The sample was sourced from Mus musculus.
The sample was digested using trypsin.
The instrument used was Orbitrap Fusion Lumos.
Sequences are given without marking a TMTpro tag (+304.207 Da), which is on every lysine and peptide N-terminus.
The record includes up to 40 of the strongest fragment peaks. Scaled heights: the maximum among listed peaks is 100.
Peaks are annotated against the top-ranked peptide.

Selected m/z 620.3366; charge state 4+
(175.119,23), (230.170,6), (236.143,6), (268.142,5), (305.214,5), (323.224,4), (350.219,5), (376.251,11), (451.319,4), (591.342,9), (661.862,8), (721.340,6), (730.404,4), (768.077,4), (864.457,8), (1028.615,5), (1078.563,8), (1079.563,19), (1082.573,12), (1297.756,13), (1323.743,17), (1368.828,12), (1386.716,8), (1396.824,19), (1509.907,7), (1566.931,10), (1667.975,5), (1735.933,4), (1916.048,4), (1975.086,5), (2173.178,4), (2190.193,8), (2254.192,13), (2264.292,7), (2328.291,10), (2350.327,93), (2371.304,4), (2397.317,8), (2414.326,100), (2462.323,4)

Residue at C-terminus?
R = arginine.

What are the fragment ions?
y1 = 175.12 | y4-CH4SO++ = 236.14 | y4++ = 268.14 | cleaved tag = 305.21 | b1 = 376.25 | b4 = 591.34 | b8 = 1028.62 | b11 = 1297.76 | a12 = 1368.83 | y13-CH4SO = 1386.72 | b12 = 1396.82 | b13 = 1509.91 | b14 = 1566.93 | b15 = 1667.98

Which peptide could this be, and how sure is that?
AASGAPLRPATVLGTM[+15.9949]EM[+15.9949]GRR
Match confidence: very high, 99%

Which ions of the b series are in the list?
b1, b4, b8, b11, b12, b13, b14 and b15.

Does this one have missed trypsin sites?
Yes, 1: after R20.